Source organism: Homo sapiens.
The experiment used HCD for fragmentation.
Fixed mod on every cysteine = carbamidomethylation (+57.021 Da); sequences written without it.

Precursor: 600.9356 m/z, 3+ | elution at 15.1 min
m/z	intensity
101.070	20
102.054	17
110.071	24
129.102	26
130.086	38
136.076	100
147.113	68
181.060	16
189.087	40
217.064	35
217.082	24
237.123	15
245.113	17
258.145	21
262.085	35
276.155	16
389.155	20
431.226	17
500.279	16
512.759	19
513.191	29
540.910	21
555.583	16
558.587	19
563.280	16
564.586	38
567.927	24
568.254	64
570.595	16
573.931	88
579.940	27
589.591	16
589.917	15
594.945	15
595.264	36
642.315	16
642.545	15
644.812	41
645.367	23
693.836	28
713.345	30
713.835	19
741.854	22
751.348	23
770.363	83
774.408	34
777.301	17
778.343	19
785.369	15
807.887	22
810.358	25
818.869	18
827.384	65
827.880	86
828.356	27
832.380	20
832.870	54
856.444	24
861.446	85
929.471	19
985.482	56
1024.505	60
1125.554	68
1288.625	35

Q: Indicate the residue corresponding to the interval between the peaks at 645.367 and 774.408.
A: The difference is 129.041, which corresponds to glutamate (E), residue mass 129.043.

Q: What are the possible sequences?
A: M[+15.9949]NGGHYTYSENRVEK (confident)

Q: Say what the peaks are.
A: 102.054 [immonium E], 110.071 [immonium H], 129.102 [y1-H2O], 130.086 [y1-NH3], 136.076 [immonium Y], 147.113 [y1], 189.087 [internal-SE-CO], 217.082 [internal-SE], 258.145 [y2-H2O], 262.085 [b2], 276.155 [y2], 389.155 [b7^2+], 431.226 [y7^2+], 512.759 [y8^2+], 513.191 [b5], 563.280 [y9^2+], 595.264 [precursor-NH3^3+], 644.812 [y10^2+], 645.367 [y5], 713.345 [y11^2+], 741.854 [y12^2+], 770.363 [y13^2+], 774.408 [y6], 777.301 [b7], 818.869 [y14-NH3^2+], 827.384 [y14^2+], 827.880 [y14^2+ isotope], 861.446 [y7], 1024.505 [y8], 1125.554 [y9], 1288.625 [y10]

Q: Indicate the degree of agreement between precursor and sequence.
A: theoretical_mz=600.9372; error=-2.6 ppm.